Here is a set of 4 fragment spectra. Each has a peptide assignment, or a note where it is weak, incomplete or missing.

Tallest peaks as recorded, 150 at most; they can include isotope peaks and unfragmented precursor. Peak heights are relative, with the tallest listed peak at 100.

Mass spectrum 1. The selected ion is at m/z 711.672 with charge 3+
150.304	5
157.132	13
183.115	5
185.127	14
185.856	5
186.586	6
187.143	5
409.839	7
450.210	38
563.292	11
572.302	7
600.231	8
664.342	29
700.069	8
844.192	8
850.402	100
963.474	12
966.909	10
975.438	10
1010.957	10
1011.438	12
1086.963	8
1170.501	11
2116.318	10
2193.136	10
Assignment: LANGEFHSGEQLGETLGMSR, 0.90
Molecular formula: C89H141N27O32S
Theoretical neutral mass: 2131.9957 Da
Protein's organism: Escherichia coli
Order not shown by the fragments: L1-A2, N3-Q11, G13-E14, G17-R20
Annotated peaks: 157.132: a2; 185.127: b2; 450.210: y4; 563.292: y5; 664.342: y6; 850.402: y8; 963.474: y9; 1170.501: b11

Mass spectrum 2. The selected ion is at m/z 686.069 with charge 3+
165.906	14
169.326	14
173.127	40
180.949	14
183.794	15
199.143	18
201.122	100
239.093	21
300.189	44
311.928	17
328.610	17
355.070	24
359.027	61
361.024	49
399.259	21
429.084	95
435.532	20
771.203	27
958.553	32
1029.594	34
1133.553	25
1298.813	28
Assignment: SLVVVIDSITAQTLQVLEK, 0.90
Molecular formula: C92H162N22O30
Theoretical neutral mass: 2055.1827 Da
Protein's organism: Homo sapiens
Order not shown by the fragments: S1-L2, V5-T10, Q12-K19
Annotated peaks: 173.127: a2; 201.122: b2; 300.189: b3; 399.259: b4; 958.553: y8; 1029.594: y9

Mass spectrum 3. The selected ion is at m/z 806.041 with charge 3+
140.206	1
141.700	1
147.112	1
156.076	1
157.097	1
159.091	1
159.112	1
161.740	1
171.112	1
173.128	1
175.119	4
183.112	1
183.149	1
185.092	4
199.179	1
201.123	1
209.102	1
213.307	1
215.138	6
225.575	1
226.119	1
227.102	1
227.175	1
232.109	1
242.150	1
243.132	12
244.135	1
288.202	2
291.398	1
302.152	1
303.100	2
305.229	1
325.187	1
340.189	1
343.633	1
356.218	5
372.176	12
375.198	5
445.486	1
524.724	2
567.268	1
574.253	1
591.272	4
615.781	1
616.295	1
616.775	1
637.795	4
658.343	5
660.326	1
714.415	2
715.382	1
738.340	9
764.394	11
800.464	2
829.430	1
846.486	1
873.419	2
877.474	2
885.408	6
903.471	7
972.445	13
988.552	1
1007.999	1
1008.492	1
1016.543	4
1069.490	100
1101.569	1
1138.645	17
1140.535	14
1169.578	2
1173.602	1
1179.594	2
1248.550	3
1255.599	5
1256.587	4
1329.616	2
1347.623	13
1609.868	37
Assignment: KPVTDC[+305.0682]VISVPSFFTDAER, 0.80
Annotated peaks: 157.097: PS-CO internal; 173.128: VT-CO internal; 175.119: y1; 183.112: VT-H2O internal; 185.092: PS internal; 201.123: VT internal; 375.198: y3; 524.724: b7++; 591.272: y5; 615.781: b9-H2O++; 738.340: y6; 885.408: y7; 972.445: y8; 1069.490: y9; 1248.550: b9; 1255.599: y11; 1329.616: b10-H2O; 1347.623: b10

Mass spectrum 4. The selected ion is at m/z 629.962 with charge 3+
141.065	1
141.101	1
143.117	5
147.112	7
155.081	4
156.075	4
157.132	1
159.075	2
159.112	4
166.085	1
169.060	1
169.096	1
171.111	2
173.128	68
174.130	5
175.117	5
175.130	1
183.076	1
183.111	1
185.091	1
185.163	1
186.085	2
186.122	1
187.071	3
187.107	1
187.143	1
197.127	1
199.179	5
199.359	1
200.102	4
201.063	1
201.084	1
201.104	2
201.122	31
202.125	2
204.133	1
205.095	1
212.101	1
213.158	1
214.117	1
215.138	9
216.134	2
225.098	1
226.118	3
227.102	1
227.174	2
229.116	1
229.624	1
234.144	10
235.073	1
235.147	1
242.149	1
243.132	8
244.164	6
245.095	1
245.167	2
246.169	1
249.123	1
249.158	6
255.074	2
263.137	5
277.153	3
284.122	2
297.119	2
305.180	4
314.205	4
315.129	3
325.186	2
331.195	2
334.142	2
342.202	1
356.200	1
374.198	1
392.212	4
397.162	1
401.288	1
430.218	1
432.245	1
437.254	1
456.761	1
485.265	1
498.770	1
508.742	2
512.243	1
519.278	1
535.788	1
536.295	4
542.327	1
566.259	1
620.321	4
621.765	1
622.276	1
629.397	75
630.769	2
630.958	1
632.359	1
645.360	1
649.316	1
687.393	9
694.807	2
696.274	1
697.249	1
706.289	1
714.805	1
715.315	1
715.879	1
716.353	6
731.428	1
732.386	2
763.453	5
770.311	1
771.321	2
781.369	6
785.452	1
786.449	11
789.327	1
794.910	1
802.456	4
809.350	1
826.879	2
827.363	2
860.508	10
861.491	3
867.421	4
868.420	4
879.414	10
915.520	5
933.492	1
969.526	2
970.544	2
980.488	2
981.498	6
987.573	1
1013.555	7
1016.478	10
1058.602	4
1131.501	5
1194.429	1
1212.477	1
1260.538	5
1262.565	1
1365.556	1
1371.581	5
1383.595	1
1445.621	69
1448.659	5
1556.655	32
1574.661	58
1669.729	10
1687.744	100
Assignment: SLLEGQEDHYNN[-17.0265]LSASK, 0.40; else SLLEGQEDHYN[-17.0265]NLSASK, 0.35
Same sequence; the site is what is uncertain.
Annotated peaks for the first candidate: 141.065: SA-H2O internal; 147.112: y1; 159.075: SA internal; 169.060: EG-H2O internal; 173.128: a2; 174.130: a2 isotope; 183.111: b2-H2O; 186.085: GQ internal; 187.071: EG internal; 199.179: LL-CO internal; 201.122: b2; 202.125: b2 isotope; 215.138: LE-CO internal; 216.134: y2-H2O; 227.174: LL internal; 234.144: y2; 235.147: y2 isotope; 243.132: LE internal; 297.119: EGQ-H2O internal; 305.180: y3; 314.205: b3; 315.129: EGQ internal; 374.198: y4-H2O; 392.212: y4; 508.742: y9++; 566.259: y10++; 621.765: y11-H2O++; 694.807: y12++; 714.805: y13-NH3++; 716.353: y7; 879.414: y8; 1016.478: y9; 1131.501: y10; 1260.538: y11; 1365.556: b12-H2O; 1371.581: y12-NH3; 1445.621: y13; 1556.655: y14-H2O; 1574.661: y14; 1669.729: y15-H2O; 1687.744: y15

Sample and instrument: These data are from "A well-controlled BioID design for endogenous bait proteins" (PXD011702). Sample origin: Homo sapiens. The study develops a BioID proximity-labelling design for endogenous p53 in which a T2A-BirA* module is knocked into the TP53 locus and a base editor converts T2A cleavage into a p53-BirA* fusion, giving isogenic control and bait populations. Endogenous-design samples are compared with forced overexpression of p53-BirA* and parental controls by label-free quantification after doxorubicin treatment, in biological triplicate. Proteolytic enzyme: trypsin. Acquired on Q Exactive. Fragment peaks have been charge-reduced to 1+ wherever their charge could be determined.